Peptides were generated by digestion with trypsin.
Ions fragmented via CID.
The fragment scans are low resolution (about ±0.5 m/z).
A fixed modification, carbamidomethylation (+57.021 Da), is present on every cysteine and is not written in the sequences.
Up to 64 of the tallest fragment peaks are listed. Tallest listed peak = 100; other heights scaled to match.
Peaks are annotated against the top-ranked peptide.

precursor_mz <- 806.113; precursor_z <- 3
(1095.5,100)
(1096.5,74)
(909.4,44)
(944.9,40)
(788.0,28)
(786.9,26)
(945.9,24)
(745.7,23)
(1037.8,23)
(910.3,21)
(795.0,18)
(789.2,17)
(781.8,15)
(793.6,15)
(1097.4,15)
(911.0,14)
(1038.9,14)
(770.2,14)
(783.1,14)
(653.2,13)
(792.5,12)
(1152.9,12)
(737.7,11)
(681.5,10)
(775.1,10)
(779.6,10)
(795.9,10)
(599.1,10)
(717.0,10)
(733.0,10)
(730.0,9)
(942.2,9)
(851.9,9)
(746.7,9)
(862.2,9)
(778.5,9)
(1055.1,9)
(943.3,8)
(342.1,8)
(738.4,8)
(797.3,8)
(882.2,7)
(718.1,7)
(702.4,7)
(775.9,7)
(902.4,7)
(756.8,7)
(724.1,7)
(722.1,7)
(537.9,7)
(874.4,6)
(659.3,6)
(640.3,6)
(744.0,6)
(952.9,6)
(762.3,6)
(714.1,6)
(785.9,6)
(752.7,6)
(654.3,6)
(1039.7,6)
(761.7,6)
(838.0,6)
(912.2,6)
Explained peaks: 653.2 (y13^2); 851.9 (y17^2); 909.4 (y18^2); 944.9 (y19^2); 1095.5 (y21^2); 342.1 (b3); 599.1 (b5); 681.5 (b12^2); 781.8 (b14^2)
Candidate: ILDWADIVNAHIISGPGIVDGLK
Certainty: 99%
Molecular formula: C111H178N28O32; Theoretical neutral mass: 2415.3162 Da; Explained intensity: 28%; Bond coverage: 8 of 22; Measured neutral mass: 2415.317 Da; Order not shown by the fragments: I7-A10, H11-I12, I13-S14, G15-K23